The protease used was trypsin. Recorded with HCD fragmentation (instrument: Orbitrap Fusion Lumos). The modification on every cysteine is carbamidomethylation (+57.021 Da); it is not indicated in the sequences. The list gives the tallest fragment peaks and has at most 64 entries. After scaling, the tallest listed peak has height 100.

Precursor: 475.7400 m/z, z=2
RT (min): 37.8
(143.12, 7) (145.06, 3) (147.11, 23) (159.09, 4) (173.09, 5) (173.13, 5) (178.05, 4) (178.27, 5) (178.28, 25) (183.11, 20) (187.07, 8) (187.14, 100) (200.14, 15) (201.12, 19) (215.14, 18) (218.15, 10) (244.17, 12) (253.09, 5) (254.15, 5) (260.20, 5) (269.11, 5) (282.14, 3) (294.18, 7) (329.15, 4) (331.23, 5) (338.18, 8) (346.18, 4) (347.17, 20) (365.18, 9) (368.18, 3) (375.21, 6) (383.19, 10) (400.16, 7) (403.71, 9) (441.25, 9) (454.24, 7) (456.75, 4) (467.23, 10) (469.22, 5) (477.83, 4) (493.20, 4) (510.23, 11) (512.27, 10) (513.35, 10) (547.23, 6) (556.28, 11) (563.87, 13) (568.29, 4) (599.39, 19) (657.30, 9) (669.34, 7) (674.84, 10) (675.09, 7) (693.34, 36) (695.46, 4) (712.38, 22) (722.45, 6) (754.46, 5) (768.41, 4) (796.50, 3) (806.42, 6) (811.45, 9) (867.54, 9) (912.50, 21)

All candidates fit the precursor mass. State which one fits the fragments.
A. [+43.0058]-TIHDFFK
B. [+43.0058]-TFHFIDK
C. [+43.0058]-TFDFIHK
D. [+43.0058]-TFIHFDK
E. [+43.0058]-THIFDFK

A, peptide [+43.0058]-TIHDFFK.

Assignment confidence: 85%
Identified fragments: b1 at 145.06 | y1 at 147.11 | y2 at 294.18 | y5^2+ at 347.17 | internal HDF at 400.16 | y6^2+ at 403.71 | y3 at 441.25 | precursor-17^2+ at 467.23 | b4 at 510.23 | internal HDFF at 547.23 | y4 at 556.28 | b5 at 657.30 | y5 at 693.34 | y6 at 806.42